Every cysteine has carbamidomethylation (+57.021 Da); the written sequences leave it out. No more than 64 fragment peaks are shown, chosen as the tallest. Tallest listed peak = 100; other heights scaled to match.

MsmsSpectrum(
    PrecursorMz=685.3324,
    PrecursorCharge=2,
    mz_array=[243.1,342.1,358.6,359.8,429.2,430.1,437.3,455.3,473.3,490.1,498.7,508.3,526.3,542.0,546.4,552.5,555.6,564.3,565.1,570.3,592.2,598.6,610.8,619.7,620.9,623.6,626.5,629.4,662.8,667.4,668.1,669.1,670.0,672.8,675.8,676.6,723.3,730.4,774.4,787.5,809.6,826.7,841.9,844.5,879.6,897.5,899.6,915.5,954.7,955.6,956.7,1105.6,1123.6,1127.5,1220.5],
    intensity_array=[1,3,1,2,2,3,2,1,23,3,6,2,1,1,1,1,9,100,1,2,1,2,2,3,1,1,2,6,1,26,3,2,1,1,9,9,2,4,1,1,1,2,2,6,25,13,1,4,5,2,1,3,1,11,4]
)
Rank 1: ELPDANTRPEDL - 99%
Theoretical neutral mass: 1368.6521 Da; Precursor mass error: -1.4 ppm; Matched intensity: 65%; Bond coverage: 7 of 11; Stretches of unproven order: E1-L2, P3-D4, P9-E10, D11-L12
Fragment assignments: b4-18 437.3 | y4 473.3 | y10-18^2+ 555.6 | y10^2+ 564.3 | y5 629.4 | y6 730.4 | y7 844.5 | b8-18 879.6 | b8 897.5 | y8 915.5 | b10-18 1105.6 | b10 1123.6 | y10 1127.5 | b11-18 1220.5

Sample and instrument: The sample originates from Arabidopsis thaliana. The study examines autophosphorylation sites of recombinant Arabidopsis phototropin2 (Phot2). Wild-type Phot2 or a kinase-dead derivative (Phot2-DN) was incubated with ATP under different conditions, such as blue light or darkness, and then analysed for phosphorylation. Conditions of this sample: material: recombinant phototropin2 protein. The protease used was trypsin. Instrument | LTQ Orbitrap. MS2 resolution: low (0.5 m/z tolerance).